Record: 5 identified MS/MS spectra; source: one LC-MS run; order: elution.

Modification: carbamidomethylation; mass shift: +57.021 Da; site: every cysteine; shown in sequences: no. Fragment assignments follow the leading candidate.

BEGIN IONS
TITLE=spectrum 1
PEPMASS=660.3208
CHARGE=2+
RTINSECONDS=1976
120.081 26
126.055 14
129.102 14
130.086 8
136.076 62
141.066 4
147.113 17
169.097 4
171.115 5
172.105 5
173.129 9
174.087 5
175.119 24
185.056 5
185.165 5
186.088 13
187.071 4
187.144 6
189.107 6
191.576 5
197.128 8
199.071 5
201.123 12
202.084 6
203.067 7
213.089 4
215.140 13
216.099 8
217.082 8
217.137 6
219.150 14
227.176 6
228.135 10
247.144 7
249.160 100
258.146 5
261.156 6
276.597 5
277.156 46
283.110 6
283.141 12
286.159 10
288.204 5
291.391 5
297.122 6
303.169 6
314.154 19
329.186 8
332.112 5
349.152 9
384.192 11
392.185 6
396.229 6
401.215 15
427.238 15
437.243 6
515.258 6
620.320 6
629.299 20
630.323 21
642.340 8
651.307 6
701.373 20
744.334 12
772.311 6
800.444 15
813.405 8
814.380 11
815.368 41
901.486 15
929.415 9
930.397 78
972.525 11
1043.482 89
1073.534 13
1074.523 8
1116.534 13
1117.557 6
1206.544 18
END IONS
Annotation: y1 +R = 175.119 | y3 +PE = 401.215 | y4 +N = 515.258 | y5 +N = 629.299 | y6 +N(deam) = 744.334 | y7 +A = 815.368 | y8 +D = 930.397 | y9 +I = 1043.482 | y10 +Y = 1206.544 | b2 +IY = 277.156 | y3-17 = 384.192 | a2 = 249.160 | prec-18^2 = 651.307 | DA internal = 187.071 | YID internal = 392.185 | Imm-Y = 136.076
Sequence: IYIDAN(deam)NNPER (confidence 95%)
Molecular formula: C56H86N16O21
Intensity explained: 49%

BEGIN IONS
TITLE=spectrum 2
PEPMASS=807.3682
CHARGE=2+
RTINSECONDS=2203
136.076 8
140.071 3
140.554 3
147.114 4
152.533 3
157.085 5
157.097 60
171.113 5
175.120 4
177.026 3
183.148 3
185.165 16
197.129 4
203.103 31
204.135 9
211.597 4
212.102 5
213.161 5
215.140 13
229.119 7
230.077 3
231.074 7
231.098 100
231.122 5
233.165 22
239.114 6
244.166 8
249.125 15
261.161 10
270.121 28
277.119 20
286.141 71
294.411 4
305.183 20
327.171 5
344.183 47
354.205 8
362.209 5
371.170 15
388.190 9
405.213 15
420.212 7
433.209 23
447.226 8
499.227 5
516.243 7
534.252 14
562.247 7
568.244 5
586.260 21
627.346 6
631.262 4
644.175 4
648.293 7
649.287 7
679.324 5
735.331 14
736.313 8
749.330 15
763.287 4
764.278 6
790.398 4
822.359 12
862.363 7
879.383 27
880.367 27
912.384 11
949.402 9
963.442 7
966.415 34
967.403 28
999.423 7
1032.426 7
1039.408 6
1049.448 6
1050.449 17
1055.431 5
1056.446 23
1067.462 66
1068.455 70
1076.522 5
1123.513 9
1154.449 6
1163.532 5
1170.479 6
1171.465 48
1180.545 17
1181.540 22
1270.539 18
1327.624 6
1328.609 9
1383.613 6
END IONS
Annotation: y2 +HN = 270.121 | y3 +T = 371.170 | y4 +Q = 499.227 | y5 +S = 586.260 | y6 +Y = 749.330 | y7 +Y = 912.384 | y8 +S = 999.423 | y9 +G = 1056.446 | y10 +D = 1171.465 | y11 +V = 1270.539 | y12 +L = 1383.613 | b2 +TE = 231.098 | b3 +L = 344.183 | y5-18 = 568.244 | y9-17 = 1039.408 | y10-17 = 1154.449 | a2 = 203.103 | Imm-Y = 136.076
Sequence: TELVDGSYYSQTHN (confidence 99%)
Molecular formula: C69H100N18O27
Intensity explained: 30%

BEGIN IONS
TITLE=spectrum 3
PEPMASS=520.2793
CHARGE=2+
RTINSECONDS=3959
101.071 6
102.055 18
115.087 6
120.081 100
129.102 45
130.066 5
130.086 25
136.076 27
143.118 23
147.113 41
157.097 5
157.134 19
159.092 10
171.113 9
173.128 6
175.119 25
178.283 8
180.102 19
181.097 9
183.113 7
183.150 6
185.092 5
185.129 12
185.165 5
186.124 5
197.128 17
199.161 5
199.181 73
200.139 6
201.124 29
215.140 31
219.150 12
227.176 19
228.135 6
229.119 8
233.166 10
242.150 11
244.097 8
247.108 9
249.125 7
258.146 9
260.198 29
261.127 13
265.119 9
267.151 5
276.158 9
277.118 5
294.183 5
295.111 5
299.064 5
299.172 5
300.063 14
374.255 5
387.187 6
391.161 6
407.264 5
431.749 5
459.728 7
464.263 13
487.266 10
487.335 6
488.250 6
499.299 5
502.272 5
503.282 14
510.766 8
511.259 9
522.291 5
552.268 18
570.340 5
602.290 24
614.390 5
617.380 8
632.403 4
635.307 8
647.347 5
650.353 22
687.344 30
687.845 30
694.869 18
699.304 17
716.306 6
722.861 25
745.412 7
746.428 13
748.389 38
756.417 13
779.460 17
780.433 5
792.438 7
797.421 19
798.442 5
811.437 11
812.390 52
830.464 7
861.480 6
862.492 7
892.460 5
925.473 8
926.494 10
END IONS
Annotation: y1 +K = 147.113 | y2 +F = 294.183 | y4 +EE = 552.268 | y5 +M(ox) = 699.304 | y6 +L = 812.390 | y7 +I = 925.473 | b2 +LI = 227.176 | b7 = 892.460 | y1-18 = 129.102 | y1-17 = 130.086 | y5-64 = 635.307 | y6-64 = 748.389 | y7-64 = 861.480 | a2 = 199.181 | Imm-E = 102.055 | Imm-F = 120.081
Sequence: LILM(ox)EEFK as its M+1 isotope (confidence 99%)
Molecular formula: C48H79N9O14S
Intensity explained: 35%

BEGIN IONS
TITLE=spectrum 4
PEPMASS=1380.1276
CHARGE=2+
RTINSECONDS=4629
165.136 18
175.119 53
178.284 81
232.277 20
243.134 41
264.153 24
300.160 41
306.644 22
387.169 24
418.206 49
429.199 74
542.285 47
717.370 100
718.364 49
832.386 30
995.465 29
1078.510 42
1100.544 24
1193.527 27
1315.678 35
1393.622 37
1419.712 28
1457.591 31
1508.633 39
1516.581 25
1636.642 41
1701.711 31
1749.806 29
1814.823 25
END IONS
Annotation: y1 +R = 175.119 | y3 +NE = 418.206 | y5 +WL = 717.370 | y6 +D = 832.386 | y7 +Y = 995.465 | y11 = 1457.591 | b3 +DAL = 300.160 | b4 +Q(deam) = 429.199 | b5 +L = 542.285 | LQ(deam) internal = 243.134
Sequence: DALQ(deam)LQQFIQDSEDMYDWLNER as its M+1 isotope (confidence 90%)
Molecular formula: C120H176N30O43S
Intensity explained: 44%

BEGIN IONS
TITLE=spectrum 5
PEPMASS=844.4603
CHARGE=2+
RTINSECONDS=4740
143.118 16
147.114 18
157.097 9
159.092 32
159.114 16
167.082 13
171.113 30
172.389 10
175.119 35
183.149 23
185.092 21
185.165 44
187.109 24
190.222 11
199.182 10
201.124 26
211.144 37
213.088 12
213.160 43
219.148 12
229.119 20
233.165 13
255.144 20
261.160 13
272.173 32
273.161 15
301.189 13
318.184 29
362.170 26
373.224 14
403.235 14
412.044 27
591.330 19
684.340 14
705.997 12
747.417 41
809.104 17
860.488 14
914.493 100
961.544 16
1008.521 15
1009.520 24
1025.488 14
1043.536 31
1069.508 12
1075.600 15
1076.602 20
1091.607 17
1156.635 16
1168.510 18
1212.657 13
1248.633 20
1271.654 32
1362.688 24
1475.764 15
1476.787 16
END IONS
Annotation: y1 +R = 175.119 | y2 +P = 272.173 | y3 +T = 373.224 | y5 +AF = 591.330 | y7 +GV = 747.417 | y8 +L = 860.488 | y9 +T = 961.544 | y10 +N = 1075.600 | y13 +N(deam)GD = 1362.688 | y14 +L = 1475.764 | b2 +LV = 213.160 | y2-17 = 255.144 | a2 = 185.165 | VAF internal = 318.184 | y10 M+1 = 1076.602
Sequence: LVLN(deam)GDNTLGVAFTPR (confidence 85%); alternatively LVLNGDN(deam)TLGVAFTPR (confidence 10%)
The site of the modification is ambiguous.
Molecular formula: C75H122N20O24
Intensity explained: 31%

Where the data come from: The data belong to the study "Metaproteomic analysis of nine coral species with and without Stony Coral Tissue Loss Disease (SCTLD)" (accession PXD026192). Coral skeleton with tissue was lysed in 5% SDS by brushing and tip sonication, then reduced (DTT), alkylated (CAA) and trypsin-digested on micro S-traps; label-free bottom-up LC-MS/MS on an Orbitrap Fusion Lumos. Protease: trypsin. The experiment used Orbitrap Fusion Lumos as its mass spectrometer.